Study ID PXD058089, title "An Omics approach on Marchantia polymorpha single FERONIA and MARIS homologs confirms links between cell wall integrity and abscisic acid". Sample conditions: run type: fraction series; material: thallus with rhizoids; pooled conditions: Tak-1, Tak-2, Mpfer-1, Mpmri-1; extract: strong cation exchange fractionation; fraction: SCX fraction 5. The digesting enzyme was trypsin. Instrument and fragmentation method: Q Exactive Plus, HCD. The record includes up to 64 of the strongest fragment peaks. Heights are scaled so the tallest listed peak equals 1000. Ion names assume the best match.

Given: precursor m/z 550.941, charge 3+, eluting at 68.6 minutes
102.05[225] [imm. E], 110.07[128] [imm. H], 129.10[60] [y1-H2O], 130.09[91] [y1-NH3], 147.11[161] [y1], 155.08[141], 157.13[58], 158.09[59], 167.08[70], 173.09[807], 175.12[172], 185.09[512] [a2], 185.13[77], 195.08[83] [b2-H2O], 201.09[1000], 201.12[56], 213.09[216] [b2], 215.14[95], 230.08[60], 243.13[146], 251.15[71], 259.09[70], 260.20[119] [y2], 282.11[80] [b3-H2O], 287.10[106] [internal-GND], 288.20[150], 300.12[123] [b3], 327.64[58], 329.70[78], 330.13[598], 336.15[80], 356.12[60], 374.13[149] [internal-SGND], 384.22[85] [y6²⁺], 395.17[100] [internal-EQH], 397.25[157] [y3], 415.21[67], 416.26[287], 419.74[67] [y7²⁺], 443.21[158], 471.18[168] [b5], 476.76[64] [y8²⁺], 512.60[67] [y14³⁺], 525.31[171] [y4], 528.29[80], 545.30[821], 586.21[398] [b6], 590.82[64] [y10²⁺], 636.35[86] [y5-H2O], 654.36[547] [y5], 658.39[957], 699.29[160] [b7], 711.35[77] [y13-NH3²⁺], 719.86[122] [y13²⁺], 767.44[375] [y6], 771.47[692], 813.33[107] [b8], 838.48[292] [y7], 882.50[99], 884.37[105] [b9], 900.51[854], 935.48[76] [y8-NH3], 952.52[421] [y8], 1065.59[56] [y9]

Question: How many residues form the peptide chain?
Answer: Number of residues: 15.

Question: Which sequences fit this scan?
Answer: DPSGNDINALEQHIK [good] or PDSGNDINALEQHIK [speculative]
The order of two neighbouring residues is in doubt.
Probable second peptide in the scan: AEELLEQLR (2+, m/z 550.80): 175.12 (y1); 201.09 (b2); 288.20 (y2); 330.13 (b3); 416.26 (y3); 443.21 (b4); 545.30 (y4); 658.39 (y5); 771.47 (y6); 900.51 (y7)